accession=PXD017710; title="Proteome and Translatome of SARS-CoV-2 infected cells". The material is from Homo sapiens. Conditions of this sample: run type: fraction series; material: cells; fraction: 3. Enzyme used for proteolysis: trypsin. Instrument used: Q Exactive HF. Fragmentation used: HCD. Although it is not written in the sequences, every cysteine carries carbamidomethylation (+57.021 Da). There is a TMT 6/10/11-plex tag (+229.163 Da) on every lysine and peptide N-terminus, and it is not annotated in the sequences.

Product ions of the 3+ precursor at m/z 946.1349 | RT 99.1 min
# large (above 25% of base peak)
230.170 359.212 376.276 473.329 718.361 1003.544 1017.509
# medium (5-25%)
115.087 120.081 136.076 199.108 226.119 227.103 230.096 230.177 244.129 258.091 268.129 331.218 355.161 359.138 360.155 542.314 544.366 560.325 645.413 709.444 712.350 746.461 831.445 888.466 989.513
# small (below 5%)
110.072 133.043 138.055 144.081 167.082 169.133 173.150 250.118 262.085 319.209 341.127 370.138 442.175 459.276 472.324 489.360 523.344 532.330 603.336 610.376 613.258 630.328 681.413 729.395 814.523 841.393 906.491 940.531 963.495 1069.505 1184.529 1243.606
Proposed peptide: EPFDLGEPEQSNGGFPCTTAPK - high, 99%
Modifications: only the fixed ones
Theoretical neutral mass: 2835.3791 Da
Error: +1.3 ppm
Protein's organism: Homo sapiens
Precursor neutral mass: 2835.383 Da
Order taken from the database: P2-F3, P8-E9, Q10-F15
Assignments: 120.081 (immonium F); 133.043 (immonium C(cam)); 199.108 (internal-EP-CO); 227.103 (internal-EP); 230.096 (internal-PC-CO); 230.170 (whole tag); 258.091 (internal-PC); 262.085 (internal-CT); 331.218 (a1+); 341.127 (internal-PCT-H2O); 355.161 (internal-PEQ); 359.138 (internal-PCT); 359.212 (b1+); 360.155 (internal-PFD); 376.276 (y1+); 473.329 (y2+); 544.366 (y3+); 603.336 (b3+); 613.258 (internal-PEQSNG); 645.413 (y4+); 718.361 (b4+); 746.461 (y5+); 831.445 (b5+); 888.466 (b6+); 906.491 (y6+); 989.513 (a7+); 1003.544 (y7+); 1017.509 (b7+); 1243.606 (b9+)